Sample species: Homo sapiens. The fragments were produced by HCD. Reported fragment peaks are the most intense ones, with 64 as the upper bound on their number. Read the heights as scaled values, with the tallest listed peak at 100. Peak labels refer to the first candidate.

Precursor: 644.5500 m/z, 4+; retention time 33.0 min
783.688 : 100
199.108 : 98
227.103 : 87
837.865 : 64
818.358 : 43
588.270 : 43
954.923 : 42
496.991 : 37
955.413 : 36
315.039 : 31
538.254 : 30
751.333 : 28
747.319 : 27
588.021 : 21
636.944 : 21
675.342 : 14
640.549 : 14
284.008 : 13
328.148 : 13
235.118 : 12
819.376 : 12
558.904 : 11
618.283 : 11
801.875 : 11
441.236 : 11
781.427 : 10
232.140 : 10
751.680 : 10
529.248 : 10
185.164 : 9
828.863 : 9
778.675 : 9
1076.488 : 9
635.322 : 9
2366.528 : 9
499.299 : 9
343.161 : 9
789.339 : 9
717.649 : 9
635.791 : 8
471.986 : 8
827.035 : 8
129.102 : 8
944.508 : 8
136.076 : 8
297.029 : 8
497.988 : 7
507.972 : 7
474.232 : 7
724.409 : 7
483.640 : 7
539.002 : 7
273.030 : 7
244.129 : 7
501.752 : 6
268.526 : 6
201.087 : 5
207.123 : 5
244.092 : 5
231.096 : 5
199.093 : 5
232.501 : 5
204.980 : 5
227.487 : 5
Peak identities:
232.14 → y2 +GR
618.28 → y6
747.32 → y7 +E
818.36 → y8 +A
538.25 → y10++ +EK
789.34 → y15++
837.87 → y16++ +P
558.90 → y16+++
954.92 → y18++ +PH
636.94 → y18+++
717.65 → y20+++ +EL
751.33 → y21+++ +T
783.69 → y22+++ +P
588.02 → y22++++
227.10 → b2 +PE
529.25 → y10-H2O++
828.86 → y16-H2O++
199.11 → a2
201.09 → int(AE)
207.12 → int(PH-CO)
231.10 → int(TE)
235.12 → int(PH)
244.09 → int(GEG)
328.15 → int(EPT)
441.24 → int(PTEL)
675.34 → int(PTELPH)
588.27 → y22++++ 13C
Interpretation: PEPTELPHPSEGNDEKAEEAGEGR 90%
PTMs: none | Elemental formula: C106H163N31O44 | Theoretical neutral mass: 2574.1470 Da | Species: Homo sapiens | Observed mass: 2574.171 Da | Residues the ladder does not order: P1-E2, E5-L6, P7-H8, S10-D14, E15-K16, E19-E22, G23-R24